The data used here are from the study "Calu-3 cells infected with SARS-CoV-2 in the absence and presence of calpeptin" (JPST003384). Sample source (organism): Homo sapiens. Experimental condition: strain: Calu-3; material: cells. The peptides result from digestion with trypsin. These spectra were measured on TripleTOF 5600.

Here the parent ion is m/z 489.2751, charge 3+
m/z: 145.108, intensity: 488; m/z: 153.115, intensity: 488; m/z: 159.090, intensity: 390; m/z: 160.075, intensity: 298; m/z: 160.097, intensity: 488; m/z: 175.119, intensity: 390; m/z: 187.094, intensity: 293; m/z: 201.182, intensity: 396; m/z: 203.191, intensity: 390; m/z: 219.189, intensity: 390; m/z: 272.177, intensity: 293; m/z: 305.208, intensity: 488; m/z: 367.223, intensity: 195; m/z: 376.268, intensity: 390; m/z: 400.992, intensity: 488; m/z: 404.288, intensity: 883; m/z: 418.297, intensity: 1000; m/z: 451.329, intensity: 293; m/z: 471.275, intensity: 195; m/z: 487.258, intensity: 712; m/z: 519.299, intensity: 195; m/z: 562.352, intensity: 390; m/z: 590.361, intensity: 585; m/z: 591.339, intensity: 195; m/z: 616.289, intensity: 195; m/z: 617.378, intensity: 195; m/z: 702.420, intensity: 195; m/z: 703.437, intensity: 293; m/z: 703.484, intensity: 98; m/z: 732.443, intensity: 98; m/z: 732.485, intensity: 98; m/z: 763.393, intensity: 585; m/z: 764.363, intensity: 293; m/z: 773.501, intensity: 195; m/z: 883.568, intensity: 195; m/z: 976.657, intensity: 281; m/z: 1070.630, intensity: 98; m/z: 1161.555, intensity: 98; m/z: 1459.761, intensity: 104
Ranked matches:
1. (itraq8)-VWLFETNPR: almost certain
PTMs: an iTRAQ 8-plex tag on the N-terminus; Formula: C62[13C]7H104N17[15N]O17; Precursor mass error: +0.2 ppm; Bond coverage: 6 of 8; Organism: Homo sapiens
Annotation: y1 = 175.119; y2 = 272.177; y4 = 487.258; b1 = 404.288; b2 = 590.361; b3 = 703.437; imm. W = 159.090